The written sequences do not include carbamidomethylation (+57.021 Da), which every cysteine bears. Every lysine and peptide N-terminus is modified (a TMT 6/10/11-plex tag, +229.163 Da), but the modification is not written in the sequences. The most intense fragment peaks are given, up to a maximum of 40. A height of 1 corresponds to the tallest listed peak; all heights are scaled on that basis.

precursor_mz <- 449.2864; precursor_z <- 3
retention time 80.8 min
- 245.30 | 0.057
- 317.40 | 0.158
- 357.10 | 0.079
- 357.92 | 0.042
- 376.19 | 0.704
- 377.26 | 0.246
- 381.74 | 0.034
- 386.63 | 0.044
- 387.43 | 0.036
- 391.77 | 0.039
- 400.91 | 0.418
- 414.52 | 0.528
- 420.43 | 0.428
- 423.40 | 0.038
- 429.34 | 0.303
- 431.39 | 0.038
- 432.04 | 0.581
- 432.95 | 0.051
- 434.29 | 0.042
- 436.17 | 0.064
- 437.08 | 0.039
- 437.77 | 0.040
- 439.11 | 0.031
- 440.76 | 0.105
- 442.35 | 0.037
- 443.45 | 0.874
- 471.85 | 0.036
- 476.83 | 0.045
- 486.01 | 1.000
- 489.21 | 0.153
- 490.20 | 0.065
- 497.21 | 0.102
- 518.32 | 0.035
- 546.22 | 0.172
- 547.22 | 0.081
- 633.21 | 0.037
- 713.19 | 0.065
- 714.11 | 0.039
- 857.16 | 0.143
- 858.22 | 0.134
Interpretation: ALIADSGLK
ID confidence: low, 45%
Competing matches: ILQESGLK, very low, 20%; LIQESGLK, very low, 5%
Observed mass: 1344.837 Da
Assignments, assuming the first: {"y4^2": 317.40, "b5^2": 357.10, "y1": 376.19, "y1 iso1": 377.26, "b6^2": 400.91, "b7-H2O^2": 420.43, "b7^2": 429.34, "precursor-H2O^3": 443.45, "b8^2": 486.01, "y2": 489.21, "y2 iso1": 490.20, "y3": 546.22, "y3 iso1": 547.22, "y4": 633.21, "b5": 713.19, "b5 iso1": 714.11, "b7": 857.16}

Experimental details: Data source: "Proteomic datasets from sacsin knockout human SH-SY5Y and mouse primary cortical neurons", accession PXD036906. This one is from Mus musculus. Proteins were digested with trypsin. Fragmentation mode: CID. Fragments were measured at unit resolution, so match them within 0.5 m/z.